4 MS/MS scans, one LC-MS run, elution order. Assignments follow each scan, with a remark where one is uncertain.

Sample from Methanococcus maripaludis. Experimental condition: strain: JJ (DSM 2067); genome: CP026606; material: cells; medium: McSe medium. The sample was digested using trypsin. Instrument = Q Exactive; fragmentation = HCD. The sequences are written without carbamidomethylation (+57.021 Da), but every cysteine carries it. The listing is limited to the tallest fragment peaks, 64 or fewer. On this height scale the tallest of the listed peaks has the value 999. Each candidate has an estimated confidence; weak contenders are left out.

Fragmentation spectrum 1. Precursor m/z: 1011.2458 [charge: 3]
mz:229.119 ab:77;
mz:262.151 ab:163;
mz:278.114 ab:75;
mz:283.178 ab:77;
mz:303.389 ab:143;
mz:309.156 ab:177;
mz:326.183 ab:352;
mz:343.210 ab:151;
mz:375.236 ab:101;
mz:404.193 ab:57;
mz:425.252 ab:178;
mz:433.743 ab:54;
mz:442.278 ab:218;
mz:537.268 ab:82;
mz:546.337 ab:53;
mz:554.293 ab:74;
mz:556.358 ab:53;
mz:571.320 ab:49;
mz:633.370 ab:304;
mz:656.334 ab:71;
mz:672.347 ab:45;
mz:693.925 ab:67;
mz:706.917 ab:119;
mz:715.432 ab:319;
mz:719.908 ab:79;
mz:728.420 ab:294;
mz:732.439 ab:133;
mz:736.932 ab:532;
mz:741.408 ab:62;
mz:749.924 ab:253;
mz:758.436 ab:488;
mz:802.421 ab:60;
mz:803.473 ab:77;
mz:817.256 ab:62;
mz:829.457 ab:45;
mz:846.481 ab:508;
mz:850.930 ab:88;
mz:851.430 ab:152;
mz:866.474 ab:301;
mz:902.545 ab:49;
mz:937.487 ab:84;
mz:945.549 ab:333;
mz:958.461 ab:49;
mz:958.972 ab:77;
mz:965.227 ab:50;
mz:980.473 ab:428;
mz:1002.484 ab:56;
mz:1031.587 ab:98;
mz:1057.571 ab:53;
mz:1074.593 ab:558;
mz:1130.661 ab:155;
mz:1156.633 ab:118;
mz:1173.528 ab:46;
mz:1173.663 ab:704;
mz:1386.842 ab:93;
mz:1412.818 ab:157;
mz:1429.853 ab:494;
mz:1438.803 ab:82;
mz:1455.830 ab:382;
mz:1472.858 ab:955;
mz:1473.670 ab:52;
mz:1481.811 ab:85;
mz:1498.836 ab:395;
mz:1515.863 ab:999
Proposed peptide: no peptide assigned

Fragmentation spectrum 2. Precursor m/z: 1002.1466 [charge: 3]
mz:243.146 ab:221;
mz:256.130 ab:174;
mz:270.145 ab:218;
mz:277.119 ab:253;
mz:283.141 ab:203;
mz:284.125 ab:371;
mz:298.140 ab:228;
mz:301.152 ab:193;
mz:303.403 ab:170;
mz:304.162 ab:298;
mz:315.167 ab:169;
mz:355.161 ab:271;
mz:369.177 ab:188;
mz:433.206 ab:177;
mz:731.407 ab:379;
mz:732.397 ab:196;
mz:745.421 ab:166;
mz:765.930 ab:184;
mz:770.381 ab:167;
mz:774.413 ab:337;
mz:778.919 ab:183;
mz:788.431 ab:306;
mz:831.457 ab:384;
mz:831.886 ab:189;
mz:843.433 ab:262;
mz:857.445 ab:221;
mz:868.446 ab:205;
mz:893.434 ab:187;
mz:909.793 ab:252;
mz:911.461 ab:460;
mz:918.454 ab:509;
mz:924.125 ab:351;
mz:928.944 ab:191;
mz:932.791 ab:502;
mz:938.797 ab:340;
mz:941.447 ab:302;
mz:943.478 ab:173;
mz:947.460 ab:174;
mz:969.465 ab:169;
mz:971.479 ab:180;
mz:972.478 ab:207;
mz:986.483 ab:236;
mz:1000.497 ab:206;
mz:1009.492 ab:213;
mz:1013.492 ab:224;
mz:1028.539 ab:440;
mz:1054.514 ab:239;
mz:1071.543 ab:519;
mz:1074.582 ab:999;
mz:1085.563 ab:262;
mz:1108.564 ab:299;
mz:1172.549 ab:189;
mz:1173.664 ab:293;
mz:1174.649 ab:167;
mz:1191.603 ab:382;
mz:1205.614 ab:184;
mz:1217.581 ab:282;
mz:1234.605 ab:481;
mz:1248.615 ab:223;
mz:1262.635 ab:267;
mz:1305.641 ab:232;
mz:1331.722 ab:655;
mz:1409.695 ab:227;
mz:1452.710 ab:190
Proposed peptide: no peptide assigned

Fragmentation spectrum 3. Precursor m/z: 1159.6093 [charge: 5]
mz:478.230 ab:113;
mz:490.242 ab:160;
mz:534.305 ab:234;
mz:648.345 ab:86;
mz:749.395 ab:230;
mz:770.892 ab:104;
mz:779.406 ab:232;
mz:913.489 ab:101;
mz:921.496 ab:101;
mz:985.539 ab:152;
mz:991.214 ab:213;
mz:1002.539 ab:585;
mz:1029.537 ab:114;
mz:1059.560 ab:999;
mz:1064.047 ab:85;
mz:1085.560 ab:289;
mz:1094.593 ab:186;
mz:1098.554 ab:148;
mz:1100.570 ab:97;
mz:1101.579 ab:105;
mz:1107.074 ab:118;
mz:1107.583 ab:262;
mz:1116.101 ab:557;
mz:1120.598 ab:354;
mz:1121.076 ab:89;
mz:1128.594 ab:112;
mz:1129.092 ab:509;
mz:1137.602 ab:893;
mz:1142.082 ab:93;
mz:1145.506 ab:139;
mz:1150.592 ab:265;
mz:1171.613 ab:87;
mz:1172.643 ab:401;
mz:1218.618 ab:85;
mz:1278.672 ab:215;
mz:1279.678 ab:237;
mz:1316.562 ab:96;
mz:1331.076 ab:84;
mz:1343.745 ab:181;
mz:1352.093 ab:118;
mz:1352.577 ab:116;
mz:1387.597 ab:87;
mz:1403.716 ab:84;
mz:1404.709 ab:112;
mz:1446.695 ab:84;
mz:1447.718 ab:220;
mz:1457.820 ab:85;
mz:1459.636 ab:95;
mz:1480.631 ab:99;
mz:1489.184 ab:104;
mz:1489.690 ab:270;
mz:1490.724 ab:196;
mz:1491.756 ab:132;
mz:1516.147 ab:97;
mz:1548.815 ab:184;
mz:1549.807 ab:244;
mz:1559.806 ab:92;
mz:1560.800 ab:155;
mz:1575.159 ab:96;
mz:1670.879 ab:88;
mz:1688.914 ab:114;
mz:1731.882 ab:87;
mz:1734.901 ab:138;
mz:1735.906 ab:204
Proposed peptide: unassigned

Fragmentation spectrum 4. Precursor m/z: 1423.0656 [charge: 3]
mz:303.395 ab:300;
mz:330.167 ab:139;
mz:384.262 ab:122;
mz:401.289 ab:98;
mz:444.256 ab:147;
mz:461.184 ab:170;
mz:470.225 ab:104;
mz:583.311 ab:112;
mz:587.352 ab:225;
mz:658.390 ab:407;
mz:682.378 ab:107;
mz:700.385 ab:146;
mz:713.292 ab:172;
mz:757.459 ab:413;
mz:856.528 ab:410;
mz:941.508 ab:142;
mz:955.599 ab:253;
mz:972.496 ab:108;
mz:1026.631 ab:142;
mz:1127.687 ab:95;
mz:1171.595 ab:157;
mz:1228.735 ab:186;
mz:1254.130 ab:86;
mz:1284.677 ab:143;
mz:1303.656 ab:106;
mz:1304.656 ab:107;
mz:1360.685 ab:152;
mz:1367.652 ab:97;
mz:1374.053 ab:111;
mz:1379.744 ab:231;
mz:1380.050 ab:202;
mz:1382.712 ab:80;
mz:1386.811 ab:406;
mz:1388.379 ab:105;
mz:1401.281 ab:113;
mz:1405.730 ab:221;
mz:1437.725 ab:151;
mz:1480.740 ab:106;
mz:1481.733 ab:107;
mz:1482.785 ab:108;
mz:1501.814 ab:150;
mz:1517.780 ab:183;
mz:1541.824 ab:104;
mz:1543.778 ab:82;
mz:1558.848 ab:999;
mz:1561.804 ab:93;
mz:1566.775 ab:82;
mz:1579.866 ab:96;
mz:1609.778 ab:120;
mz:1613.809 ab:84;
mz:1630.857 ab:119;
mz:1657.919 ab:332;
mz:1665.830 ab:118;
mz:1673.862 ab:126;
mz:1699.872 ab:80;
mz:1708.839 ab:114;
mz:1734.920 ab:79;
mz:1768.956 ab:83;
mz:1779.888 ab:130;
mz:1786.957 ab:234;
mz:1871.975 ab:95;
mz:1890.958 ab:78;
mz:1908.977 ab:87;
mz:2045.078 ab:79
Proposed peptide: unassigned